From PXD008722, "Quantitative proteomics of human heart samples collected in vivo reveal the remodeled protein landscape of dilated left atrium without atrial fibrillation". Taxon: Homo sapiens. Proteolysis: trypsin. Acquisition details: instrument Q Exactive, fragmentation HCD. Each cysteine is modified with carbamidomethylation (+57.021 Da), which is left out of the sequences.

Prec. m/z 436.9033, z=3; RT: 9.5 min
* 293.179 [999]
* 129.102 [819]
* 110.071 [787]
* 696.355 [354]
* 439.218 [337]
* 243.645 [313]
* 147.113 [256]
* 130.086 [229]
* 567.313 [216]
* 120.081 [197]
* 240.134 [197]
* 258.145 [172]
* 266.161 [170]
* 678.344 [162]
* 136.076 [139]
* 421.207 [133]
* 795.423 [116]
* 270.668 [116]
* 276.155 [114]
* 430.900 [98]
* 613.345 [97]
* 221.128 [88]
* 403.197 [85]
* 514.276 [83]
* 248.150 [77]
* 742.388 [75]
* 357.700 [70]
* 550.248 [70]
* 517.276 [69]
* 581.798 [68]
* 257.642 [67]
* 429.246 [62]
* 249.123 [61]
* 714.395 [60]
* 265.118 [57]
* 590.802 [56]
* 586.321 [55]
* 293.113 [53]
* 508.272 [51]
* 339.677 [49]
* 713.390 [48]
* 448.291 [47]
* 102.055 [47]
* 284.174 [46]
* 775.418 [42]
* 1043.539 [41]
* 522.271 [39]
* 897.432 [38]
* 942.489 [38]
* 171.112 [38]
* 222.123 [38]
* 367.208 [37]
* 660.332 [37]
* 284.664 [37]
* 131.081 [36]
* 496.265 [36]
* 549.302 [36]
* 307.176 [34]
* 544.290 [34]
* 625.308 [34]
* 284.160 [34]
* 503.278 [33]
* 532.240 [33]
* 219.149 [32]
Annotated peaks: [(147.113, "y1"), (276.155, "y2"), (439.218, "y3"), (567.313, "y4"), (284.160, "y4++"), (696.355, "y5"), (795.423, "y6"), (942.489, "y7"), (1043.539, "y8"), (522.271, "y8++"), (586.321, "y9++"), (266.161, "b2"), (367.208, "b3"), (514.276, "b4"), (257.642, "b4++"), (613.345, "b5"), (307.176, "b5++"), (742.388, "b6"), (517.276, "b8++"), (581.798, "b9++"), (129.102, "y1-H2O"), (130.086, "y1-NH3"), (258.145, "y2-H2O"), (421.207, "y3-H2O"), (549.302, "y4-H2O"), (678.344, "y5-H2O"), (339.677, "y5-H2O++"), (248.150, "b2-H2O"), (496.265, "b4-H2O"), (508.272, "b8-H2O++"), (714.395, "a6"), (430.900, "p-H2O+++"), (221.128, "internal TF-CO"), (249.123, "internal TF"), (265.118, "internal YE-CO"), (293.113, "internal YE"), (550.248, "internal EKYE"), (102.055, "imm(E)"), (110.071, "imm(H)"), (120.081, "imm(F)"), (136.076, "imm(Y)")]
Peptide matches:
1. HKTFVEKYEK: near certain
Modifications: none; Theoretical neutral mass: 1307.6874 Da; Share of listed intensity explained: 70%; Backbone bonds with an ion: 9 of 9; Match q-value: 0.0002; Protein: Hsp90 co-chaperone Cdc37 (CDC37, Q16543); Taxon: Homo sapiens; Residues the ladder does not order: none